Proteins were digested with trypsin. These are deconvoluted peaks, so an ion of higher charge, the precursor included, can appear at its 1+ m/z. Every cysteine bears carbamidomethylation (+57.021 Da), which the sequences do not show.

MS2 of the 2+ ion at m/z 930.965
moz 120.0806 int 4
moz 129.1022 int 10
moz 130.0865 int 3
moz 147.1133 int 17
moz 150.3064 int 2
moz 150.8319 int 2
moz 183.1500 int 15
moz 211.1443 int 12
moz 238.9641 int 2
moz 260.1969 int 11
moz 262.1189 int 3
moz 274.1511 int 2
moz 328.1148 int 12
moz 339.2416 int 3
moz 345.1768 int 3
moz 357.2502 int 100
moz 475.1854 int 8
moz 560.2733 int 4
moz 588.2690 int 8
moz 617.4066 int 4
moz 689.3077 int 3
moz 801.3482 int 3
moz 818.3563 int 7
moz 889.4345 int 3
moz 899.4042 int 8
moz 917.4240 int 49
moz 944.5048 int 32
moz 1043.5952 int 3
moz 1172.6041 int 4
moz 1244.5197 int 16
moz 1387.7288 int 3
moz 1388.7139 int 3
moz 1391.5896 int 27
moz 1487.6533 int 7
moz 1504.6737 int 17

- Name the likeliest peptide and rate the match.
  KTDENTEVPDDFIPLK 99%

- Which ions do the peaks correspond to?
  147.1133 [y1] | 260.1969 [y2] | 357.2502 [y3] | 617.4066 [y5] | 944.5048 [y8] | 1043.5952 [y9] | 1172.6041 [y10] | 1387.7288 [y12] | 345.1768 [b3] | 588.2690 [b5] | 689.3077 [b6] | 818.3563 [b7] | 917.4240 [b8] | 1244.5197 [b11] | 1391.5896 [b12] | 1504.6737 [b13] | 129.1022 [y1-H2O] | 130.0865 [y1-NH3] | 339.2416 [y3-H2O] | 899.4042 [b8-H2O] | 1487.6533 [b13-NH3] | 183.1500 [int(IP-CO)] | 211.1443 [int(IP)] | 328.1148 [int(PDD)] | 475.1854 [int(PDDF)] | 120.0806 [Imm-F]

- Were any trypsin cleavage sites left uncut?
  Cleavage was missed after K1, for a total of 1.

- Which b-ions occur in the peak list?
  b3, b5, b6, b7, b8, b11, b12 and b13.

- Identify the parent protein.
  Kinesin-related protein 4-like (LOC113502691, A0A7E5WHH8, Trichoplusia ni), residues 1368 to 1383; it is shared, with other genes numbering 1.

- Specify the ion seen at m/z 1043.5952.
  The identity of the m/z 1043.5952 peak is y9: the last 9 residues (VPDDFIPLK), charge 1+.